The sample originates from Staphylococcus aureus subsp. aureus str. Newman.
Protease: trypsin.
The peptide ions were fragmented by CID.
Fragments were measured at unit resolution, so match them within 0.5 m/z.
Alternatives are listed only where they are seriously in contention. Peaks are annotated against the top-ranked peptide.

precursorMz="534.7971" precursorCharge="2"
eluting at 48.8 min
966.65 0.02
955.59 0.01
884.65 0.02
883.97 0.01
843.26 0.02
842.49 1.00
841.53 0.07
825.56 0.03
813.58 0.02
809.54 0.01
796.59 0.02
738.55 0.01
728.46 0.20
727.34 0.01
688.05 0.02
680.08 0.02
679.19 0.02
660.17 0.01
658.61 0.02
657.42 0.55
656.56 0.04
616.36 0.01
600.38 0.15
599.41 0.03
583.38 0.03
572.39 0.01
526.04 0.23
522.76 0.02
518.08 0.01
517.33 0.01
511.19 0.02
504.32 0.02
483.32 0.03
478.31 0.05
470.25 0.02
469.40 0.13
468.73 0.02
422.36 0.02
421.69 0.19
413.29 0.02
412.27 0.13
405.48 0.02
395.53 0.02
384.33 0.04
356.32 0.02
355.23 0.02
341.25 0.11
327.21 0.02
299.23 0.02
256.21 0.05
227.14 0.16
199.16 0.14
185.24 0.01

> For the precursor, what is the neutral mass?
That works out to 1067.580 Da: (m/z − 1.00728) × 2.

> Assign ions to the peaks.
  199.16 a2
  227.14 b2
  256.21 y2
  341.25 b3
  384.33 a4
  412.27 b4
  413.29 b4 M+1
  421.69 y8^2
  469.40 y4 or b5
  478.31 y9^2
  526.04 precursor-H2O^2
  600.38 y5 or b6
  657.42 y6
  658.61 y6 M+1
  728.46 y7
  813.58 b8
  825.56 y8-NH3
  842.49 y8

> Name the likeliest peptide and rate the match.
LINAGMNVAR[Label:13C(6)15N(4)]
Confidence: 99%